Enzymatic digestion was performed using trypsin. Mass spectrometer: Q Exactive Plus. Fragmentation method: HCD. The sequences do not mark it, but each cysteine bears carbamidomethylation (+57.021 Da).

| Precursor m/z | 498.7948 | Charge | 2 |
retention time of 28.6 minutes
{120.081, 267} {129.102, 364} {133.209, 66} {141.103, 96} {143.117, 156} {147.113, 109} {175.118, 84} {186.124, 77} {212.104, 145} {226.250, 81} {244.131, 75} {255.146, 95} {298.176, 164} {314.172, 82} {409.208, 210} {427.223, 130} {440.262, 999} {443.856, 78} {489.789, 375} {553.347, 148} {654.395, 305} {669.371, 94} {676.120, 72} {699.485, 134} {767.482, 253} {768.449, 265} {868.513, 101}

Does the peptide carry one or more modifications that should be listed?
The answer is no.

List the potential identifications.
QTLTIPAPR 0.99

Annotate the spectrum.
175.12 → y1
440.26 → y4
553.35 → y5
767.48 → y7
868.51 → y8
654.40 → b6
255.15 → y2-NH3
212.10 → b2-H2O
427.22 → b4-NH3
489.79 → prec-H2O^2

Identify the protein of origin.
Isoform 3 of Ligand-dependent corepressor (LCOR, Q96JN0-3), residues 544 to 552.